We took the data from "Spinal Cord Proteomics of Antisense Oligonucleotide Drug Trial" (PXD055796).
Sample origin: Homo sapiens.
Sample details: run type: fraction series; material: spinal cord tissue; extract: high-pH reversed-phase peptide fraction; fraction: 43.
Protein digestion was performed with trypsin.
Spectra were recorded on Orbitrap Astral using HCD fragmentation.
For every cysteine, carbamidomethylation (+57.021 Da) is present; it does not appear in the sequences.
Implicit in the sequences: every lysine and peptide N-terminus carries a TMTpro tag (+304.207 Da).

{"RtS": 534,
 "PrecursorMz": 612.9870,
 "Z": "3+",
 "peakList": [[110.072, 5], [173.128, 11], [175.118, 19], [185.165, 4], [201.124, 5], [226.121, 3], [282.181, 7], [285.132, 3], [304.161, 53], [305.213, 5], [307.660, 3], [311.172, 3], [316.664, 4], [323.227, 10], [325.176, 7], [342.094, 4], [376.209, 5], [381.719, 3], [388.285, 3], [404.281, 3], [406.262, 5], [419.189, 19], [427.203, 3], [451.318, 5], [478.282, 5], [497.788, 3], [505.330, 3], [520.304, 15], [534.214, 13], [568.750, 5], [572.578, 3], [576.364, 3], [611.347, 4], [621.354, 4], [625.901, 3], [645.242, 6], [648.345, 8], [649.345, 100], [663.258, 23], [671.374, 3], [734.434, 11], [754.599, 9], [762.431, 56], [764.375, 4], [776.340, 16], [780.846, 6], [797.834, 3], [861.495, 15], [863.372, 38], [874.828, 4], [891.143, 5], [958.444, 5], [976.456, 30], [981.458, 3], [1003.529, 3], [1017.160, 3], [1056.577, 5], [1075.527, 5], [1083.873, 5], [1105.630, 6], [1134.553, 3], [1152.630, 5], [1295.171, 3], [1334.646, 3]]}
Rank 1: TNELVLSLEDDER
Probability correct: 99%
Modified residues: only the fixed ones
Monoisotopic mass: 1835.9437 Da
Share of listed intensity explained: 71%
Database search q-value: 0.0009
Protein: UPF0538 protein C2orf76 (C2orf76, Q3KRA6)
Organism: Homo sapiens
Fragment annotation: 175.12 [y1]; 304.16 [y2]; 419.19 [y3]; 534.21 [y4]; 663.26 [y5]; 776.34 [y6]; 863.37 [y7]; 976.46 [y8]; 1075.53 [y9]; 406.26 [b1]; 520.30 [b2]; 649.35 [b3]; 762.43 [b4]; 861.50 [b5]; 645.24 [y5-H2O]; 958.44 [y8-H2O]; 621.35 [a3]; 734.43 [a4]; 173.13 [internal LS-CO]; 201.12 [internal LS]; 305.21 [whole tag]